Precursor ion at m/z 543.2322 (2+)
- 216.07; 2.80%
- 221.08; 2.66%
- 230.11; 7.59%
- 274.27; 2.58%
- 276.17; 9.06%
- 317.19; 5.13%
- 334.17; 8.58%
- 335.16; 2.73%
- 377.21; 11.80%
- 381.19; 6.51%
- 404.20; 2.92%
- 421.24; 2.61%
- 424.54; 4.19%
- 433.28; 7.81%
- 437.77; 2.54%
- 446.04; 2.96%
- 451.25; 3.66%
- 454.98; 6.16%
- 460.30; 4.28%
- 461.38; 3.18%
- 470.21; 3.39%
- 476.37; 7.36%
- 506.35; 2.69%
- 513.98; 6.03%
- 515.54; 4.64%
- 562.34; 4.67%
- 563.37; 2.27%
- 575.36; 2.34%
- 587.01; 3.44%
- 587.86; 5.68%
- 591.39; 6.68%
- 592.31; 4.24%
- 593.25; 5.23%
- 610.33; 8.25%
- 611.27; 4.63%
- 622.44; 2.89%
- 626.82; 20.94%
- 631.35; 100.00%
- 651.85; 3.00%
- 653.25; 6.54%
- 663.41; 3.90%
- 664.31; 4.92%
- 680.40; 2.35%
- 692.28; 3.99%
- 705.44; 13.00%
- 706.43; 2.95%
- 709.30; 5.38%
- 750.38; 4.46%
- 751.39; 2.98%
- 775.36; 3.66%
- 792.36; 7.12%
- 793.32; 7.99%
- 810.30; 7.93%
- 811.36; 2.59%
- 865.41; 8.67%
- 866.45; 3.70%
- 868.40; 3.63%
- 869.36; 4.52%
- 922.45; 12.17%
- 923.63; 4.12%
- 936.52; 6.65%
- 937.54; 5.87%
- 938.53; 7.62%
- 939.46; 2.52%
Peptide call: YGC[+57.0215]NDVTKE - secure
Precursor error: +0.3 ppm; Matched intensity: 34%; Backbone bonds with an ion: 8 of 8; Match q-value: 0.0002; Order not shown by the fragments: none
Peaks accounted for: y6 705.44 | y8 922.45 | y3 377.21 | y2 276.17 | y7 865.41 | b5 610.33 | b7-NH3 793.32 | b7 810.30 | b8 938.53 | y4 476.37 | b7-H2O 792.36 | y5 591.39 | b3 381.19 | b6 709.30 | b5-NH3 593.25 | y8+i 923.63 | b6-NH3 692.28 | y7+i 866.45 | y6+i 706.43 | b2 221.08 | b7+i 811.36 | b8+i 939.46

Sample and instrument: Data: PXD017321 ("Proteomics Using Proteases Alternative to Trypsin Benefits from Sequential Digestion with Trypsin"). The biological material was derived from Schizosaccharomyces pombe OY26. Recorded for this sample: strain: oy26; material: whole cell lysate; extract: in-gel digest with GluC. Cleaved with Glu-C. Run on LTQ Orbitrap Elite, fragmented with CID. Expect fragment mass errors of up to 0.5 m/z.